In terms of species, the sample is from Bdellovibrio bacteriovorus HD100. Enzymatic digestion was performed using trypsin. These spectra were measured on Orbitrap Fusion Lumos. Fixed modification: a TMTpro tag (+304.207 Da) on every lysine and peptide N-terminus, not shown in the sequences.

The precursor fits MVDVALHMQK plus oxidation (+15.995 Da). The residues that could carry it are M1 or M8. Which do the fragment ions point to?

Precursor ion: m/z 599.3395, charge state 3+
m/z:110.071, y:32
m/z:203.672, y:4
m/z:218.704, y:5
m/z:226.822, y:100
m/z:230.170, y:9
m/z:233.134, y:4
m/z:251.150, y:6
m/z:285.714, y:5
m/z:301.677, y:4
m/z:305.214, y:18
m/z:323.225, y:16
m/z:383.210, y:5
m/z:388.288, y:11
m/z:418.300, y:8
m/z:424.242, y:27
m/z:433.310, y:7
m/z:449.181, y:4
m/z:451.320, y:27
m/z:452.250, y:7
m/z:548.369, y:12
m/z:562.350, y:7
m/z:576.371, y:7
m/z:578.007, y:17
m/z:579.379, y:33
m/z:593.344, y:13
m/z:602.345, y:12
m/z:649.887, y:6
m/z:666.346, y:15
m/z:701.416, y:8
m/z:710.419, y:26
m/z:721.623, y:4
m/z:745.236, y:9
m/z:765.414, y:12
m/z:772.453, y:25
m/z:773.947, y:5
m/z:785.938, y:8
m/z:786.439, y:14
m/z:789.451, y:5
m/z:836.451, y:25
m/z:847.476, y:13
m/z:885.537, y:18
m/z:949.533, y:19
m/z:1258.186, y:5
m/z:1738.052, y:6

Judged by y4(2+) at 424.242, y3 at 710.419 and b5 at 836.451, the fit is to M1 and not to M8. Result: site M1, M[+15.9949]VDVALHMQK.

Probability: 99%
Peak assignments:
* 579.379 = y2
* 110.071 = imm. H
* 424.242 = y4(2+)
* 451.320 = y1
* 710.419 = y3
* 772.453 = b5-CH4SO
* 836.451 = b5
* 949.533 = b6
* 885.537 = b6-CH4SO
* 305.214 = whole tag
* 578.007 = p-CH4SO(3+)
* 666.346 = b3
* 847.476 = y4
* 602.345 = b3-CH4SO
* 765.414 = b4
* 701.416 = b4-CH4SO
* 433.310 = y1-H2O
* 562.350 = y2-NH3
* 452.250 = b1
* 251.150 = int(LH)